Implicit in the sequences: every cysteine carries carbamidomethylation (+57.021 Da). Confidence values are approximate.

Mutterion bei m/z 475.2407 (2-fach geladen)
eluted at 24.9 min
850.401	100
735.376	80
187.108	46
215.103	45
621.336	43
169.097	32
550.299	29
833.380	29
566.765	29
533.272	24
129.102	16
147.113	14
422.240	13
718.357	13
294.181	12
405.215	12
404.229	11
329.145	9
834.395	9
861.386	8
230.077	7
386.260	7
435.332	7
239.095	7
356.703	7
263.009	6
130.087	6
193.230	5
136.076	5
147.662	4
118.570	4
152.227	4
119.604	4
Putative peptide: VDNAQQFK
How sure: 0.99
Molecular formula: C41H64N12O14
Calculated monoisotopic mass: 948.4665 Da
Precursor mass error: +0.4 ppm
Explained intensity: 79%
Bonds covered: 7 of 7
Source protein: Heme oxygenase 2 (HMOX2, P30519)
Protein's organism: Homo sapiens
Stretches of unproven order: none
Assignments:
129.102,y1-H2O+
130.087,y1-NH3+
147.113,y1+
187.108,a2+
215.103,b2+
230.077,internal DN
294.181,y2+
329.145,b3+
404.229,y3-H2O+
405.215,y3-NH3+
422.240,y3+
533.272,y4-NH3+
550.299,y4+
621.336,y5+
718.357,y6-NH3+
735.376,y6+
833.380,y7-NH3+
850.401,y7+

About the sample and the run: This one is from Homo sapiens. MS2 fragmentation method: HCD.